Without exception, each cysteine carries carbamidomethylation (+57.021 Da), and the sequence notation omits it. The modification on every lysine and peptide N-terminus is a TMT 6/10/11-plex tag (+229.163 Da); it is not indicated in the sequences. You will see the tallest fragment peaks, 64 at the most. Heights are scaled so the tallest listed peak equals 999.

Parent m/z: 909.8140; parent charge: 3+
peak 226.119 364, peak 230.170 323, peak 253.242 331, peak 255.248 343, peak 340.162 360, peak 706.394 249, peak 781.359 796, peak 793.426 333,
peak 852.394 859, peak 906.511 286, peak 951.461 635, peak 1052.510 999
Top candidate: DYTGDAVTPQNFLAVLSGDASK
Conf.: fairly confident, 90%
Modified residues: only the fixed ones
Elemental formula: C115[13C]8H193N27[15N]2O40
Precursor error: +1.2 ppm
Matched intensity: 89%
Bonds covered: 7 of 21
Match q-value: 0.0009
Protein: Legumain (A0A3Q2DJY0)
Fragment matches: 706.394 = y5 | 793.426 = y6 | 906.511 = y7 | 781.359 = b5 | 852.394 = b6 | 951.461 = b7 | 1052.510 = b8 | 226.119 = int(PQ) | 340.162 = int(PQN) | 230.170 = tag ion

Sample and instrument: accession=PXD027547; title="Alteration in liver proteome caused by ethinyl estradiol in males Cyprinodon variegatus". Organism of origin: Cyprinodon variegatus. Digestion was done with trypsin. Source instrument: LTQ Orbitrap Elite.